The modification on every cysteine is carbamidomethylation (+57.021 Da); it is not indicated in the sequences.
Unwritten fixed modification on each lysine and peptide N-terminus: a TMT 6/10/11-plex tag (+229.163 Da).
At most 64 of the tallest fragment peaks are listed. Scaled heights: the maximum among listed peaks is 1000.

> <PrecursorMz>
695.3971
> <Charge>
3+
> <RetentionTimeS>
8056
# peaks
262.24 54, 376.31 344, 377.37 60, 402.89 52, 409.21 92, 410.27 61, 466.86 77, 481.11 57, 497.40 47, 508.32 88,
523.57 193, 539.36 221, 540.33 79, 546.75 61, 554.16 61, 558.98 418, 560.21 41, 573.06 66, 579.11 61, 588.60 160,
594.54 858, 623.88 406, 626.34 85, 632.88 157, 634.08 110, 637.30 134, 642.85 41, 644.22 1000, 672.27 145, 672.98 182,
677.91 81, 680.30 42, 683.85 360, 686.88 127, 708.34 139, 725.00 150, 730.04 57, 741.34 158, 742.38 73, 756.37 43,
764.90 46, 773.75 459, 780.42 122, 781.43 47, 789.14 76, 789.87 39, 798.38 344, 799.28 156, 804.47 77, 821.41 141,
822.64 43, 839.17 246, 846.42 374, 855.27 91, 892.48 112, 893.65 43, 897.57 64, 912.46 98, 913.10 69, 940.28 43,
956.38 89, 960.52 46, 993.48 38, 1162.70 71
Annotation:
  376.31 y1+
  539.36 y2+
  626.34 y3+
  741.34 y4+
  798.38 y5+
  897.57 y6+
  846.42 y14++
  523.57 b7++
  558.98 b8++
  594.54 b9++
  644.22 b10++
  672.27 b11++
  730.04 b12++
  773.75 b13++
  855.27 b14++
  780.42 y5-H2O+
  377.37 y1+ 13C
  540.33 y2+ 13C
  742.38 y4+ 13C
  799.28 y5+ 13C
Proposed peptide: YVQQALLAAVGDSYK [very high]
Modifications: only the fixed ones; Molecular formula: C90[13C]8H156N20[15N]2O27; Monoisotopic mass: 2083.1719 Da; Precursor error: -1.2 ppm; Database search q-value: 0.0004; Source protein: Ankyrin repeat protein (PAPYR_10338, A0ABQ8U654); Species: Paratrimastix pyriformis; Neutral mass: 2083.169 Da

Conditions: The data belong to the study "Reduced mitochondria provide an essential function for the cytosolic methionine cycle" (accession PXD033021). Sample source (organism): Paratrimastix pyriformis. Conditions of this sample: material: cells; tmt channels: differential centrifugation subcellular fractions (LOPIT). Protein cleavage by trypsin. Instrument: Orbitrap Fusion; fragmentation: CID. The fragment scans are low resolution (about ±0.5 m/z).